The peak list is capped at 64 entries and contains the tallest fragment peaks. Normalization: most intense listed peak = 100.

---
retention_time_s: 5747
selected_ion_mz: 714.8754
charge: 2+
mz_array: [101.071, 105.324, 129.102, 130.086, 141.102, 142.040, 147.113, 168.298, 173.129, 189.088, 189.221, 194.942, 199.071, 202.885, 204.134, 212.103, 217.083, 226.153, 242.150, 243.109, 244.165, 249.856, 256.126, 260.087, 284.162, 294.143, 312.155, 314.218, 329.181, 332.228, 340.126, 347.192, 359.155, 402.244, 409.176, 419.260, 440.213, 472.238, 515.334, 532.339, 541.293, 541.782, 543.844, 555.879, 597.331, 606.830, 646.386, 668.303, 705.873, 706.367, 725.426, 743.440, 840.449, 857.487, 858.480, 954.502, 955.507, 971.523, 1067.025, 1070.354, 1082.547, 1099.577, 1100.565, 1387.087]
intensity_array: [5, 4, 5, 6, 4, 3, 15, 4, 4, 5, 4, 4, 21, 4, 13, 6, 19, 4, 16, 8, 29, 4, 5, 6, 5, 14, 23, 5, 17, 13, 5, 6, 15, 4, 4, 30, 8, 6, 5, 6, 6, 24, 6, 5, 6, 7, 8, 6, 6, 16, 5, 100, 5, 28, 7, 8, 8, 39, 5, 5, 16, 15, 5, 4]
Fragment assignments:
147.11  y_1 +K
332.23  y_2 +K[+57.0215]
419.26  y_3 +S
532.34  y_4 +L
646.39  y_5 +N
743.44  y_6 +P
857.49  y_7 +N
971.52  y_8 +N
1099.58  y_9 +Q
606.83  y_10²⁺ +L
217.08  b_2 +ES
129.10  y_1-H2O
130.09  y_1-NH3
314.22  y_2-H2O
725.43  y_6-H2O
840.45  y_7-NH3
954.50  y_8-NH3
1082.55  y_9-NH3
541.29  y_9-H2O²⁺
541.78  y_9-NH3²⁺
199.07  b_2-H2O
312.16  b_3-H2O
440.21  b_4-H2O
668.30  b_6-H2O
189.09  a_2
705.87  precursor-H2O²⁺
706.37  precursor-NH3²⁺
212.10  NP internal
242.15  LQ internal
243.11  QN internal
329.18  SLQ internal
597.33  PNLSK[+57.0215] internal
101.07  immonium Q
955.51  y_8-NH3 iso1
Suggested sequence: ESLQNNPNLSK[+57.0215]K
Confidence in the match: 75%
Alternative assignments: none close
Precursor neutral mass: 1427.736 Da

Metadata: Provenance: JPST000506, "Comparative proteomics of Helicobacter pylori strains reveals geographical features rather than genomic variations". Recorded for this sample: organism: Helicobacter pylori. The protein sample was treated with trypsin for digestion.